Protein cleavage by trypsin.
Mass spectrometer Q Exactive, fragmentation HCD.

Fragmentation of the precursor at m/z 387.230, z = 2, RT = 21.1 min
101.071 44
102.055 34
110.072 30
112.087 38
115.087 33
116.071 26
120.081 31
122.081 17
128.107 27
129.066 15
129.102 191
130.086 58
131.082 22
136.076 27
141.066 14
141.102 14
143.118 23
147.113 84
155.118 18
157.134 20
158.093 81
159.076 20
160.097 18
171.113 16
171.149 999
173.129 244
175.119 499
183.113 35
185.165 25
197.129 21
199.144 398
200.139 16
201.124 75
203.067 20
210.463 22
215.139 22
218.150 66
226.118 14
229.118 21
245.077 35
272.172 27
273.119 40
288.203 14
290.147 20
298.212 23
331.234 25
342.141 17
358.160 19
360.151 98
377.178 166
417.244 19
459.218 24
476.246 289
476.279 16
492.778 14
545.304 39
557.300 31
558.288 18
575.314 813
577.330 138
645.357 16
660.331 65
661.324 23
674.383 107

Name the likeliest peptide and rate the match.
VVVVSDR (prob. 99%)

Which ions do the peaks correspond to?
- 175.119: y1
- 290.147: y2
- 377.178: y3
- 476.246: y4
- 575.314: y5
- 674.383: y6
- 199.144: b2
- 298.212: b3
- 158.093: y1-NH3
- 273.119: y2-NH3
- 360.151: y3-NH3
- 459.218: y4-NH3
- 557.300: y5-H2O
- 558.288: y5-NH3
- 171.149: a2
- 203.067: internal SD
- 112.087: imm R-NH3

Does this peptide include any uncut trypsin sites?
It has none.

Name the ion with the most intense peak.
The ion a2 gives the peak at m/z 171.149; it corresponds to the first 2 residues (VV), charge 1+, minus CO.

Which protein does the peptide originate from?
BolA family transcriptional regulator (A0A1I8H8C6), residues 53 to 59.

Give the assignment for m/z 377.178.
The peak at m/z 377.178 comes from y3, that is, the last 3 residues (SDR), charge 1+.